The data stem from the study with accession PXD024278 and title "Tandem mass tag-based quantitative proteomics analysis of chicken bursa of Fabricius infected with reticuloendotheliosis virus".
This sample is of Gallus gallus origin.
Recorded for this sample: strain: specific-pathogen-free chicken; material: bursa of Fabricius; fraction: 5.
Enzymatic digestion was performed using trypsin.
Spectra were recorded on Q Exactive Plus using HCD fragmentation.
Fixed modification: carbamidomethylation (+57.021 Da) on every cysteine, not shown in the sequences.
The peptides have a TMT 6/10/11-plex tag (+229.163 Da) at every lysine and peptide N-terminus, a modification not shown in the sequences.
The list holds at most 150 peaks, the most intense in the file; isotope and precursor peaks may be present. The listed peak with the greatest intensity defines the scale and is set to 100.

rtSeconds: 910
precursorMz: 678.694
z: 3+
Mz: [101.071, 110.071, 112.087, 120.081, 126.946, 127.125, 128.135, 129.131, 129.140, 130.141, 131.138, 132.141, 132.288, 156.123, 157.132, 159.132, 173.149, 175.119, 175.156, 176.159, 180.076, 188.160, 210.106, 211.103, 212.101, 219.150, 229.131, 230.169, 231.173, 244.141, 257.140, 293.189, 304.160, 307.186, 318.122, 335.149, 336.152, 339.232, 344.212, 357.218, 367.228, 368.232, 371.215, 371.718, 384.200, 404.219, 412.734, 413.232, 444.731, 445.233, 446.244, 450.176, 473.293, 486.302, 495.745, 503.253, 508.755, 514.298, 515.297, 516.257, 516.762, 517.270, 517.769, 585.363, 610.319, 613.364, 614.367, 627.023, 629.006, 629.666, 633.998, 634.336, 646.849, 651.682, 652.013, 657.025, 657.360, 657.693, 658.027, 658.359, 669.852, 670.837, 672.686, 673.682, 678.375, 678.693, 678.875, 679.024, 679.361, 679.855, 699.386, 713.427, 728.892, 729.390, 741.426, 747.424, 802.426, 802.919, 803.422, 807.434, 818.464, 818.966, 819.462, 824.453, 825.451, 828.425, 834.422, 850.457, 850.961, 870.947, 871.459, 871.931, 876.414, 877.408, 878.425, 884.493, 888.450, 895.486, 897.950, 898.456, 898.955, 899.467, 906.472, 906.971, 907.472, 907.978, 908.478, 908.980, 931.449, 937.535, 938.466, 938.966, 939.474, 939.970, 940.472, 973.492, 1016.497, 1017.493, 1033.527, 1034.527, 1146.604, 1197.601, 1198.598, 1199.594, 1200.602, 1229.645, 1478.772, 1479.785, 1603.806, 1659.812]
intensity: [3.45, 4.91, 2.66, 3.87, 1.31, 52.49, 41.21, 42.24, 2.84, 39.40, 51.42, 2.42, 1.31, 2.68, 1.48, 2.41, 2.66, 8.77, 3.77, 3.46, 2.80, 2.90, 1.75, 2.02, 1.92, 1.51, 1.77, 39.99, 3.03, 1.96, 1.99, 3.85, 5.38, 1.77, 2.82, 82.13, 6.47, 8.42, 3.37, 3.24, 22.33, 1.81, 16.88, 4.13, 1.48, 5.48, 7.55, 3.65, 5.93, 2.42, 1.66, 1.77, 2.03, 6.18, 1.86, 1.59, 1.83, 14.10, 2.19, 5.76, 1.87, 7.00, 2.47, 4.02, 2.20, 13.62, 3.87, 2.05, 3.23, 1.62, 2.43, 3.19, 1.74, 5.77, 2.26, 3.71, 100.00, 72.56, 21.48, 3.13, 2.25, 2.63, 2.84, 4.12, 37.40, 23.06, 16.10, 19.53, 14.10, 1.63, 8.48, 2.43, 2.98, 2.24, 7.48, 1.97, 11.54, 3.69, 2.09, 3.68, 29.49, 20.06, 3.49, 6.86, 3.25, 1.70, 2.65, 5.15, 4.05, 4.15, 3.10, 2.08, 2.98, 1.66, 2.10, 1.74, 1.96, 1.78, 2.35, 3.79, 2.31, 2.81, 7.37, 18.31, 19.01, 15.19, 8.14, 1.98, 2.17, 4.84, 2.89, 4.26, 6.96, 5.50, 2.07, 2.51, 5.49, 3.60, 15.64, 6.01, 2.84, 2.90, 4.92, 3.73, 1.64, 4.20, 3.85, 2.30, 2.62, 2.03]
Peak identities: {"175.12": "y1 +R", "335.15": "y2 +C", "450.18": "y3 +D", "807.43": "y4 +K", "404.22": "y4 2+", "1033.53": "y6 +PE", "517.27": "y6 2+", "1146.60": "y7 +L", "834.42": "y11 2+", "367.23": "b1 +H", "514.30": "b2 +F", "613.36": "b3 +V", "307.19": "b3 2+", "741.43": "b4 +Q", "371.22": "b4 2+", "888.45": "b5 +M(ox)", "444.73": "b5 2+", "850.46": "b10 2+", "318.12": "y2-NH3", "1016.50": "y6-NH3", "508.76": "y6-NH3 2+", "1229.65": "y8-CH4SO", "802.43": "y11-CH4SO 2+", "339.23": "a1", "486.30": "a2", "713.43": "a4", "657.36": "parent-CH4SO 3+", "672.69": "parent-H2O 3+", "678.69": "parent 3+", "699.39": "internal PEKD", "101.07": "immonium Q", "110.07": "immonium H", "112.09": "immonium R-NH3", "120.08": "immonium F", "230.17": "intact tag", "127.13": "reporter", "128.14": "reporter", "129.13": "reporter", "129.14": "reporter", "130.14": "reporter", "131.14": "reporter", "132.14": "reporter isotope", "231.17": "intact tag isotope", "336.15": "y2 isotope", "368.23": "b1 isotope", "371.72": "b4 2+ isotope", "445.23": "b5 2+ isotope", "515.30": "b2 isotope", "517.77": "y6 2+ isotope", "614.37": "b3 isotope", "657.69": "parent-CH4SO 3+ isotope", "658.03": "parent-CH4SO 3+ 2nd isotope", "658.36": "parent-CH4SO 3+ 3rd isotope", "679.02": "parent 3+ isotope", "679.36": "parent 3+ 2nd isotope", "850.96": "b10 2+ isotope", "1017.49": "y6-NH3 isotope", "1034.53": "y6 isotope"}
Potential peptides:
- HFVQM(ox)LPEKDCR: confident, 99%
Molecular formula: C83[13C]8H146N22[15N]2O24S2 | Matched intensity: 68% | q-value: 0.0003 | Organism: Gallus gallus | Residues the ladder does not order: P7-E8